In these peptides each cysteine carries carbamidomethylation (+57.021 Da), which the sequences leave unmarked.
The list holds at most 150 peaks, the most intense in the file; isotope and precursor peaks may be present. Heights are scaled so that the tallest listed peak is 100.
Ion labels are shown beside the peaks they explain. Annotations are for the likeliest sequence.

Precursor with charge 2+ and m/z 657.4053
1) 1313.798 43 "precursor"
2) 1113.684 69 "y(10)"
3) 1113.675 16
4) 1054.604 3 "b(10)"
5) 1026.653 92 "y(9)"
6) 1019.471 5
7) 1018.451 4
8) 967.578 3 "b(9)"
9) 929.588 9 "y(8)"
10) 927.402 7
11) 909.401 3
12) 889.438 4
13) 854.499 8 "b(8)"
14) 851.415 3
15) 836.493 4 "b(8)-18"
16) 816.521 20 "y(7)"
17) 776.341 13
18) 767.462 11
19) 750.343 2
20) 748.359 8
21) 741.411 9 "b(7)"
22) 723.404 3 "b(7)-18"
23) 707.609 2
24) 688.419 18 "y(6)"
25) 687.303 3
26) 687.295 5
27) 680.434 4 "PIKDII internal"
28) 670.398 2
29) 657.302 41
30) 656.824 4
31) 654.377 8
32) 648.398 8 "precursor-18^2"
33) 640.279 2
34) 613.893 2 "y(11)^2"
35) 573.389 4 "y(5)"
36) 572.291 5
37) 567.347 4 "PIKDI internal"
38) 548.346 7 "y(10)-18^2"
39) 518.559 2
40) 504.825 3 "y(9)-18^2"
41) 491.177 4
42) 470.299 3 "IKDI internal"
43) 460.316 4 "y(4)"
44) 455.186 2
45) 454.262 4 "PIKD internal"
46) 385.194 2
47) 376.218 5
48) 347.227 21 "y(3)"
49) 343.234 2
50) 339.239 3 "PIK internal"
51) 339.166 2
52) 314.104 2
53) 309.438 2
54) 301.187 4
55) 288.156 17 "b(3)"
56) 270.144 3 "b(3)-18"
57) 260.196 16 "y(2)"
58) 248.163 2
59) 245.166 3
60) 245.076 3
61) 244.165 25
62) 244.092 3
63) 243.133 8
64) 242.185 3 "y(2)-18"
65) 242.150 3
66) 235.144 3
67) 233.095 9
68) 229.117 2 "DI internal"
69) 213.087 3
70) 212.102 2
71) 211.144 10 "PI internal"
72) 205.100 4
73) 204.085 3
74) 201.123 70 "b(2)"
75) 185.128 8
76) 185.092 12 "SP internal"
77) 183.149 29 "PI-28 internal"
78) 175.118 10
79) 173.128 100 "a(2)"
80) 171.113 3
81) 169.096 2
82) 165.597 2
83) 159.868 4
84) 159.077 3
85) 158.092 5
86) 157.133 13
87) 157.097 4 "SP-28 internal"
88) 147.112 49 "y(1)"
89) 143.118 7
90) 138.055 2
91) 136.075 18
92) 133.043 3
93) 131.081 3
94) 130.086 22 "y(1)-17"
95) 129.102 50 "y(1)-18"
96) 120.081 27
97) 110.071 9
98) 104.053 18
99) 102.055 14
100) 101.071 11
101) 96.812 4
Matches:
1. SLSPIKDIISLK (confidence 0.99)
Mods: none
Elemental formula: C60H108N14O18
Calculated monoisotopic mass: 1312.7966 Da
From protein: Contactin-associated protein-like 4 (CNTNAP4, Q9C0A0)
Species: Homo sapiens
Observed mass: 1312.796 Da
Stretches of unproven order: none

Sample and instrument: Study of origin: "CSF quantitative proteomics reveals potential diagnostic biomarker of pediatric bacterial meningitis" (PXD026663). Source organism: Homo sapiens. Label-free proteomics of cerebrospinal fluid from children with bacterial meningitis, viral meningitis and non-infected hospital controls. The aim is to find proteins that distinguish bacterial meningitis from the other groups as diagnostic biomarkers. Experimental condition: material: cerebrospinal fluid. The peptides come from proteins digested with trypsin. MS instrument: Q Exactive. Fragments with a clear isotope pattern were recalculated as singly charged ions.